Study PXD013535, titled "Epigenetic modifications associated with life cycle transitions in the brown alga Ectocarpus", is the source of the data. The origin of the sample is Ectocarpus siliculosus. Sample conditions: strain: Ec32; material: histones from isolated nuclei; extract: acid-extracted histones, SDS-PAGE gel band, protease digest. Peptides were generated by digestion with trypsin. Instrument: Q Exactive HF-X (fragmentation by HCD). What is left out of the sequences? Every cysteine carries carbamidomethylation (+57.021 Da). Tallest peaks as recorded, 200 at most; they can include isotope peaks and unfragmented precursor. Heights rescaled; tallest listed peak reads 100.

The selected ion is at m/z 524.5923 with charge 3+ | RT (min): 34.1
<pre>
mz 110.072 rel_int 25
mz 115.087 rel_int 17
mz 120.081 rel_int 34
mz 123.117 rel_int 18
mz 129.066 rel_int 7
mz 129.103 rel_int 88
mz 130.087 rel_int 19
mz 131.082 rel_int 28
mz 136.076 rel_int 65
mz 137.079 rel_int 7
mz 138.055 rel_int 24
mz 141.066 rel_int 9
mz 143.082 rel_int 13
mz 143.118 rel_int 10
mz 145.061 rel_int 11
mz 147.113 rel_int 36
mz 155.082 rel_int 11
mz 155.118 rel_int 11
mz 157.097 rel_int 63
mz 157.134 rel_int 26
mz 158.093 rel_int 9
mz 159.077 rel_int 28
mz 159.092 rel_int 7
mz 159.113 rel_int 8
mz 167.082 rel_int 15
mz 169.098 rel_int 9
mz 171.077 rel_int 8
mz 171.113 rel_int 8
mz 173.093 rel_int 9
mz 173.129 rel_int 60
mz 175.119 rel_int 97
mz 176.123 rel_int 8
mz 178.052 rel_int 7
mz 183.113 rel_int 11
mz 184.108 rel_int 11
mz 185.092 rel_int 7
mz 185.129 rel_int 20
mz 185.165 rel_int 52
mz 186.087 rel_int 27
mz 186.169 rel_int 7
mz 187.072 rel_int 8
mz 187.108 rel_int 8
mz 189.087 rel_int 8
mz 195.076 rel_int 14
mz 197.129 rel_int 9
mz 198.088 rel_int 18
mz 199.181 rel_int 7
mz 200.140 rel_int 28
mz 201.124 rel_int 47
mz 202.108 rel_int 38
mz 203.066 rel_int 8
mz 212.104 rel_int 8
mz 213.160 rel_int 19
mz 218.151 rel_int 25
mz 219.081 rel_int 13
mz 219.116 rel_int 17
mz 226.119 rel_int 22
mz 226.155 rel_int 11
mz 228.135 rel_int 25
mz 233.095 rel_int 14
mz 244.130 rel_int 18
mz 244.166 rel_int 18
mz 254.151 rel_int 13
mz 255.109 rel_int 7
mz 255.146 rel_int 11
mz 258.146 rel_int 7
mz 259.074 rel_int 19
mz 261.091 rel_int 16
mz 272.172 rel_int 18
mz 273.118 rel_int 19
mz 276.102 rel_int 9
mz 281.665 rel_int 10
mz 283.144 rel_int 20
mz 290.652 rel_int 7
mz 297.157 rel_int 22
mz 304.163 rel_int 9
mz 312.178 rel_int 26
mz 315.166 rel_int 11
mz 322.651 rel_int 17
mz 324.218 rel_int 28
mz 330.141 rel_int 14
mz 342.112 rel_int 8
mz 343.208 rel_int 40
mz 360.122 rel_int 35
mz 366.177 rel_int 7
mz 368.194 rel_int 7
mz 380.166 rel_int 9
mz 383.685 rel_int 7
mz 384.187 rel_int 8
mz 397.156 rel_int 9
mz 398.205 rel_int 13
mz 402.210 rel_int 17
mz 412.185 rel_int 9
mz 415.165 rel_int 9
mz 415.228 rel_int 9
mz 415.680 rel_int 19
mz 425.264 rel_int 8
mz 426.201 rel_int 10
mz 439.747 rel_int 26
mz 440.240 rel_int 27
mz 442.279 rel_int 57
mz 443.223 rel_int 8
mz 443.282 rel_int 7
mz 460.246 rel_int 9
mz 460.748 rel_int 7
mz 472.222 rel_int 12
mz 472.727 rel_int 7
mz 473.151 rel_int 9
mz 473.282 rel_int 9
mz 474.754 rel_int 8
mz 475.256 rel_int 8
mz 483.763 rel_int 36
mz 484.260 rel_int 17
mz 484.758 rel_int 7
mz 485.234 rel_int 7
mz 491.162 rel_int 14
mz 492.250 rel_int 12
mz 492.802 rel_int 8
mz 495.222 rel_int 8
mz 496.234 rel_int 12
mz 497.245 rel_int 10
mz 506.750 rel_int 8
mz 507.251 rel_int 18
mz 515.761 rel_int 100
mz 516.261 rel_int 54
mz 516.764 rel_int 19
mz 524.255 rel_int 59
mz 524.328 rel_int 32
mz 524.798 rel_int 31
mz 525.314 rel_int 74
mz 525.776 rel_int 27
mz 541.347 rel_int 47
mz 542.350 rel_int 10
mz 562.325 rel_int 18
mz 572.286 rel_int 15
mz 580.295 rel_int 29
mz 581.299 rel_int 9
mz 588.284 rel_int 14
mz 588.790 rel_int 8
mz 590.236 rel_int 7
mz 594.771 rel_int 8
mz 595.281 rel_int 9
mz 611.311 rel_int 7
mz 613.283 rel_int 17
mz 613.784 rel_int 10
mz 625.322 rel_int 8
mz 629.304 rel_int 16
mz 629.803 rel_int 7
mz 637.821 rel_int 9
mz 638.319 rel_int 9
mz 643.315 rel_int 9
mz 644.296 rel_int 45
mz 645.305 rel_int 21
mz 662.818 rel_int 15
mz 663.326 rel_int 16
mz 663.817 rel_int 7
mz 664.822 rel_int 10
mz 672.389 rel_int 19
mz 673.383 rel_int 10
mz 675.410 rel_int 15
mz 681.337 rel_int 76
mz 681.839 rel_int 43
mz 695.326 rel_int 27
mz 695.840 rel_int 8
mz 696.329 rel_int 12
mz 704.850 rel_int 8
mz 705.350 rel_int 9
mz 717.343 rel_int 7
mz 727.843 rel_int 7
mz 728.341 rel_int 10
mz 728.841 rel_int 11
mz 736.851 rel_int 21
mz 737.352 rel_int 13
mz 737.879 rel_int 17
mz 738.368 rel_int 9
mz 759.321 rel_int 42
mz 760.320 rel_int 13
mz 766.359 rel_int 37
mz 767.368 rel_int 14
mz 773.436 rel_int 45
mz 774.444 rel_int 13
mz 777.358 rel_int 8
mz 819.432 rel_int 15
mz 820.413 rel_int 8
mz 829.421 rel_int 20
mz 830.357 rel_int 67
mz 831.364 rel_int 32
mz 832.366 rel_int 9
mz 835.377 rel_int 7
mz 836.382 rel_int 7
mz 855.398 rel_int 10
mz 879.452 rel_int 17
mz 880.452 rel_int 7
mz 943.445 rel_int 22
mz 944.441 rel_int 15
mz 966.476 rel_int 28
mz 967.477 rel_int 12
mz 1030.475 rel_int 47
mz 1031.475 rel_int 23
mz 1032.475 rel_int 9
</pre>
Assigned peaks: y1 +R (175.119), y2 +H (312.178), y3 +Q (440.240), y5 +GM(ox) (644.296), y5++ (322.651), y6 +N(deam) (759.321), y6++ (380.166), y7 +A (830.357), y7++ (415.680), y8 +L (943.445), y8++ (472.222), y9 +S (1030.475), y10++ +L (572.286), y11++ +N (629.304), y12++ +A (664.822), y14++ +GS (736.851), b2 +VG (157.097), b3 +S (244.130), b4 +A (315.166), y1-NH3 (158.093), y5-CH4SO (580.295), y5-CH4SO++ (290.652), y6-CH4SO (695.326), y7-CH4SO (766.359), y7-CH4SO++ (383.685), y9-CH4SO (966.476), y14-CH4SO++ (704.850), y14-H2O++ (727.843), y14-NH3++ (728.341), b3-H2O (226.119), b4-H2O (297.157), b5-NH3 (412.185), b7-H2O (611.311), a2 (129.103), internal SAN-H2O (255.109), internal SAN (273.118), internal GSAN (330.141), immonium H (110.072), y1 13C (176.123), y8++ 13C (472.727), y5-CH4SO 13C (581.299), y11++ 13C (629.803), y6-CH4SO 13C (696.329), y14-CH4SO++ 13C (705.350), y14-NH3++ 13C (728.841), y14++ 13C (737.352), y6 13C (760.320), y7-CH4SO 13C (767.368), y7 13C (831.364), y7 13C2 (832.366), y8 13C (944.441), y9-CH4SO 13C (967.477), y9 13C (1031.475), y9 13C2 (1032.475)
Potential peptides:
1. VGSANLSLAN(deam)GM(ox)QHR (99%)
PTMs: deamidation on N10 and oxidation on M12 | Precursor error: +1.8 ppm | Explained intensity: 31% | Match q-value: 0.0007 | Order not fixed by the main ion series: G11-M12